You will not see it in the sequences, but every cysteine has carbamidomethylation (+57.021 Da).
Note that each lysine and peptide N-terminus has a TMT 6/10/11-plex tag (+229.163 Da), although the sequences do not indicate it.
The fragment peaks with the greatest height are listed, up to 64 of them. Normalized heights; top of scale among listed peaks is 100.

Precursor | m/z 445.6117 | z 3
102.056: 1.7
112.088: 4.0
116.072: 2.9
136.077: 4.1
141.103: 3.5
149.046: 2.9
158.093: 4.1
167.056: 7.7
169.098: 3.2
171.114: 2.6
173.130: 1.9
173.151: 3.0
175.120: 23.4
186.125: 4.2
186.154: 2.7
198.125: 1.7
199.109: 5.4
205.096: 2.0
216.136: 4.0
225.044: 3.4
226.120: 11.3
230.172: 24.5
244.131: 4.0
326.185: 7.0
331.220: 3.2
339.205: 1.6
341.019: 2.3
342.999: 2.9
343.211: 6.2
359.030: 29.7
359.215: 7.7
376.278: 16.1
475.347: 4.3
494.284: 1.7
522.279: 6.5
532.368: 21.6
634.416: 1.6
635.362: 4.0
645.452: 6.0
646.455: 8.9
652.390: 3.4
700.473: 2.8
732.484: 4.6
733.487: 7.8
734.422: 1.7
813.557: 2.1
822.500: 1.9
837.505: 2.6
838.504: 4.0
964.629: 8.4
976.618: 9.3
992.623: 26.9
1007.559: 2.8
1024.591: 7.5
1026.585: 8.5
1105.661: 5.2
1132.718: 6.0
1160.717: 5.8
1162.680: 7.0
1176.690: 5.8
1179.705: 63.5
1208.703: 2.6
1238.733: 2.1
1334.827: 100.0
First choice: EYLKPAR
Match confidence: 99%
Calculated mass: 1333.8124 Da | Share of listed intensity explained: 47% | Bond coverage: 5 of 6 | Protein: Fructose-1,6-bisphosphate aldolase (fba, Q0KE54) | Residues: 303-309 | Protein's organism: Cupriavidus necator | Neutral mass: 1333.813 Da
Annotation: 102.056 (imm. E) | 112.088 (imm. R-NH3) | 136.077 (imm. Y) | 158.093 (y1-NH3) | 175.120 (y1) | 230.172 (cleaved tag) | 326.185 (y3-NH3) | 331.220 (a1) | 343.211 (y3) | 359.215 (b1) | 494.284 (a2) | 522.279 (b2) | 634.416 (internal YLK) | 635.362 (b3) | 700.473 (y4) | 813.557 (y5) | 964.629 (a4) | 976.618 (y6) | 992.623 (b4) | 1132.718 (a6) | 1160.717 (b6) | 1334.827 (p)

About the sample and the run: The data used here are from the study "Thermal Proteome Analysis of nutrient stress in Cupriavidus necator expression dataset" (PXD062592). The sample was taken from Cupriavidus necator H16. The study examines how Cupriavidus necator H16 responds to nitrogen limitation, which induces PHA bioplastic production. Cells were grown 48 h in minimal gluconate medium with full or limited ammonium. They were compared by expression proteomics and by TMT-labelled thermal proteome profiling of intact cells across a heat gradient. The sample: strain: H16; material: cells. The enzyme used for digestion was trypsin. Data acquired on Q Exactive. Fragment peaks have been charge-reduced to 1+ wherever their charge could be determined.